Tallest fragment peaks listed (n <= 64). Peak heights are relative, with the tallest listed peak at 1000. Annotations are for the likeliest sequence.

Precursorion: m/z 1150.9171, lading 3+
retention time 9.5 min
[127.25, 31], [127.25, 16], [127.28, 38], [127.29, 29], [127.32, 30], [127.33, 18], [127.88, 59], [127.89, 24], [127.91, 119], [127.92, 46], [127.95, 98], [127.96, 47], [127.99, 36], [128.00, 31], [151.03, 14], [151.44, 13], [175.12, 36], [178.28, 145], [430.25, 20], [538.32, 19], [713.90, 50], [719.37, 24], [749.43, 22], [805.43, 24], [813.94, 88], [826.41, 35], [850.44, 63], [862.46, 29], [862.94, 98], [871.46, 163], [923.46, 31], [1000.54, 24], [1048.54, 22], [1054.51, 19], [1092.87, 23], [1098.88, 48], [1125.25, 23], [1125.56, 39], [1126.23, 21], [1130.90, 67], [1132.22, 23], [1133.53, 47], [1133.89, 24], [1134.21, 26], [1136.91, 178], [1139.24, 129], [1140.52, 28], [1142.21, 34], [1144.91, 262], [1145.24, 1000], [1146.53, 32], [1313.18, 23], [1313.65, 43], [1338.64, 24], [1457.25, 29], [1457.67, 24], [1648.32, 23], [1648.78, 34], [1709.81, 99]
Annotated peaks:
- 175.12: y1
- 430.25: y4
- 826.41: y8
- 1338.64: y13
- 1709.81: y16
- 1098.88: y32+++
- 538.32: b5
- 713.90: b14++
- 749.43: b15++
- 813.94: b16++
- 871.46: b17++
- 1313.18: b25++
- 805.43: b16-NH3++
- 862.46: b17-H2O++
- 862.94: b17-NH3++
- 1048.54: b20-NH3++
- 1144.91: prec-H2O+++
- 1145.24: prec-NH3+++
Sequence: RGPARPRPAPAIGEAEDKENQQAANGPNQPSAR - probable
Modified residues: none
Precursor mass error: +1.0 ppm
Protein: Y-box-binding protein 3 (Ybx3, Q9JKB3)
Protein positions: 283-315
Organism: Mus musculus
Measured neutral mass: 3449.729 Da
Residues whose order the peaks leave open: G2-R5, P6-E14, K18-N20, Q21-N25, G26-Q29, P30-A32

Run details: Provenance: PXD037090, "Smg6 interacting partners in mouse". Sample from Mus musculus. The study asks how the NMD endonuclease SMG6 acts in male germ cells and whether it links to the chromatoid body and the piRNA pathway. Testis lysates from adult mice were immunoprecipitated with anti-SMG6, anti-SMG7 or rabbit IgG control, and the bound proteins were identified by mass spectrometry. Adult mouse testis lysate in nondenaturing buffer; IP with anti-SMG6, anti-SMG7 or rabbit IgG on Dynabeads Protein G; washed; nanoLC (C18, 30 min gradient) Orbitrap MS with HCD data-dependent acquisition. Experimental condition: material: chromatoid body from testis; genotype: Smg6 germ-cell conditional knockout (Ngn3-Cre); extract: DDX4 immunoprecipitation (chromatoid body isolation). Digestion enzyme: trypsin. Fragmentation: HCD; instrument: LTQ Orbitrap Elite.